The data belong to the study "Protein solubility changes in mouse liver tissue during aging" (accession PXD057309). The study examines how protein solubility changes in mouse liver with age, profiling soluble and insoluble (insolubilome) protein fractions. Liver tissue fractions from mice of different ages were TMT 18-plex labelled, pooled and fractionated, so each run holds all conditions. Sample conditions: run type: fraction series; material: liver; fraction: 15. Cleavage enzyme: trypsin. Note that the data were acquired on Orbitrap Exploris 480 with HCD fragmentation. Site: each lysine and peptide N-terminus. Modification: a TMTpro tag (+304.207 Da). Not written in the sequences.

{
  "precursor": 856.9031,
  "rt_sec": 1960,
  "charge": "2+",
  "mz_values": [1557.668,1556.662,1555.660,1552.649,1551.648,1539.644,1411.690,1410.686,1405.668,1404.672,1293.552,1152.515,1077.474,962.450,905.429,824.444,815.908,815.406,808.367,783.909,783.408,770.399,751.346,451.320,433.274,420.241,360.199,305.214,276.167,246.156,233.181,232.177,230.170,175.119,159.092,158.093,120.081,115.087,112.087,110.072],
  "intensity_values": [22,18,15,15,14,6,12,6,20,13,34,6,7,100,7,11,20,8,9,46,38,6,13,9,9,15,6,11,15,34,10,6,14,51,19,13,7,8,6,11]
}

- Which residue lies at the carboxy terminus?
  Arginine, R.

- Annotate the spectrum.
  175.119 = y(1)+, 246.156 = y(2)+, 905.429 = y(7)+, 962.450 = y(8)+, 1077.474 = y(9)+, 1293.552 = y(11)+, 420.241 = b(1)+, 751.346 = b(4)+, 808.367 = b(5)+, 1152.515 = b(8)+, 158.093 = y(1)-NH3+, 112.087 = R-NH3 immonium, 159.092 = W immonium, 305.214 = cleaved tag

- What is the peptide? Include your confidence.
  {"DSEDGWGTWEAR": "90%"}